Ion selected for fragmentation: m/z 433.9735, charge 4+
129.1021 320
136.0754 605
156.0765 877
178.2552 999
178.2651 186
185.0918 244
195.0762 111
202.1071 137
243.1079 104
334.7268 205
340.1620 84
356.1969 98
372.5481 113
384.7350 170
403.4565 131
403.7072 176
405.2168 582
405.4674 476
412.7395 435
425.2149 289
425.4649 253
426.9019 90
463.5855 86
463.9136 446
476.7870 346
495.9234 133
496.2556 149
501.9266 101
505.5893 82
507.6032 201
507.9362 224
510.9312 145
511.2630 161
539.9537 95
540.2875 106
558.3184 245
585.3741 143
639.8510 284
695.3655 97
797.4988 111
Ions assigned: [(156.08, "y1"), (356.20, "y6²⁺"), (412.74, "y7²⁺"), (476.79, "y8²⁺"), (558.32, "y9²⁺"), (372.55, "y9³⁺"), (639.85, "y10²⁺"), (426.90, "y10³⁺"), (507.60, "y12³⁺"), (539.95, "y13³⁺"), (405.22, "y13⁴⁺"), (695.37, "y11-NH3²⁺"), (195.08, "b2-H2O"), (185.09, "a2"), (340.16, "int PNQ"), (136.08, "Imm-Y"), (405.47, "y13⁴⁺ isotope"), (507.94, "y12³⁺ isotope"), (540.29, "y13³⁺ isotope")]
Proposed sequence: DPNQYYKIRSQAIH
Chance of being right: 0.99
Theoretical neutral mass: 1731.8693 Da | Explained intensity: 54% | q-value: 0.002 | Protein match: Lysine--tRNA ligase (KARS1, Q15046) | Residues: 72-85 | Species: Homo sapiens | Neutral mass: 1731.865 Da

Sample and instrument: The sample analysed here came from Homo sapiens. The sample: material: brain tumor tissue; clinical group: medulloblastoma; extract: HLA class II immunoprecipitation (Tü39 and L243). Protease digestion: not performed. The instrument was Orbitrap Fusion Lumos, and the fragmentation method was HCD.